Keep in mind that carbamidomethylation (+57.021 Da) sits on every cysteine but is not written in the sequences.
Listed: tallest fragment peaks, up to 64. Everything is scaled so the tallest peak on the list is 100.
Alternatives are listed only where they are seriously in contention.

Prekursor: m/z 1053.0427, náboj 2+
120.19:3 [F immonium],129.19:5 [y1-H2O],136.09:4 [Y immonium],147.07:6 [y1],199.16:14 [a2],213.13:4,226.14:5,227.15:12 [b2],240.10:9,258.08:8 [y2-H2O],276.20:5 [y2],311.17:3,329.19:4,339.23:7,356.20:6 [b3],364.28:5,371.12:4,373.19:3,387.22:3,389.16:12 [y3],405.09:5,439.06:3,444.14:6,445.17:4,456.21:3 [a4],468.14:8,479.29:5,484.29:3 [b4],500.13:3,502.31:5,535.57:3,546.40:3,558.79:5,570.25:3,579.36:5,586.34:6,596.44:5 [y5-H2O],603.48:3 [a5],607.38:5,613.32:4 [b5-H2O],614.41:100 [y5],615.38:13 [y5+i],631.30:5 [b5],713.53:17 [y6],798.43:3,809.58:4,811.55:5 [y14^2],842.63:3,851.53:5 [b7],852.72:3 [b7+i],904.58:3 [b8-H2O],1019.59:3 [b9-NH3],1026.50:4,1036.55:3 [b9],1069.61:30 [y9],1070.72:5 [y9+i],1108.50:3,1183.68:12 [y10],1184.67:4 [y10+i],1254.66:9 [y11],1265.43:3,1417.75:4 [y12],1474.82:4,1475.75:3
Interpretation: LIEQFGYANPMQVPQIEK
Assignment confidence: secure
Mods: none | Explained intensity: 68% | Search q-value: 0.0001 | Source protein: Large ribosomal subunit protein uL5 (rplE, A0A1S1P4W9) | Taxon: Methylorubrum extorquens | Stretches of unproven order: P10-Q12, P14-Q15

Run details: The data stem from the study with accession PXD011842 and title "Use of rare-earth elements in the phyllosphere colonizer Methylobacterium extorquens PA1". The sample derives from Methylorubrum extorquens PA1. Recorded for this sample: strain: PA1; material: bacterial cells. Cleaved with trypsin. The fragmentation method was HCD, and the measurements were made on Orbitrap Fusion. MS2 resolution: low (0.5 m/z tolerance).